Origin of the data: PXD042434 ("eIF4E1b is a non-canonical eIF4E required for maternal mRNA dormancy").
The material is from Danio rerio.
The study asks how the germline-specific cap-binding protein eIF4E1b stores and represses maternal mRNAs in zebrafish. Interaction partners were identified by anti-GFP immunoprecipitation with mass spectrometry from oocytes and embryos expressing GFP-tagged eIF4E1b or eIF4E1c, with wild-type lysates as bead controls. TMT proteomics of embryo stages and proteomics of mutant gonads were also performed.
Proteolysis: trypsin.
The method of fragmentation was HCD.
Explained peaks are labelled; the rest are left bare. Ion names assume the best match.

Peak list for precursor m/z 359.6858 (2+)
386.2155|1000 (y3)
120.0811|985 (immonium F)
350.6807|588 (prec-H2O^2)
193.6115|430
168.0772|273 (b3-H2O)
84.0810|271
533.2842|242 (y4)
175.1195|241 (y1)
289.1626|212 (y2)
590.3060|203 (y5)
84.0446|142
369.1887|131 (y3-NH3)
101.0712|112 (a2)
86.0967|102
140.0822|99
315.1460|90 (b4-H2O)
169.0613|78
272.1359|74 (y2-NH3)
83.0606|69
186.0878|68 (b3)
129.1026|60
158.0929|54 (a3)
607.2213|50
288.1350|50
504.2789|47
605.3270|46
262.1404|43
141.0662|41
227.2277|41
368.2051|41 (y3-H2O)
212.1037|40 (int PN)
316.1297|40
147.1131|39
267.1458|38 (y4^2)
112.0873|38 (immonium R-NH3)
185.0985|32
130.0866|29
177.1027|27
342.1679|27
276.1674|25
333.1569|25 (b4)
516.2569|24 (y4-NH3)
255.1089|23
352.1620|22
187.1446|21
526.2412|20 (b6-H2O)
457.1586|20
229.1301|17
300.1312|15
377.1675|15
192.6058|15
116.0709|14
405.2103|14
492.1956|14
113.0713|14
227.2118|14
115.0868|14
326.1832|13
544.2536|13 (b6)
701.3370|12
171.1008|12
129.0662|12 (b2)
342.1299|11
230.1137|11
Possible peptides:
- AGGFPNR | almost certain
PTMs: none; Formula: C31H47N11O9; Calculated mass: 717.3558 Da; Intensity explained: 68%; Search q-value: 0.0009; Protein: Protocadherin gamma-C3 (LOC100006777, A0A286YBK8); Location: 888-894; Species: Danio rerio; Observed mass: 717.357 Da; Order taken from the database: A1-G2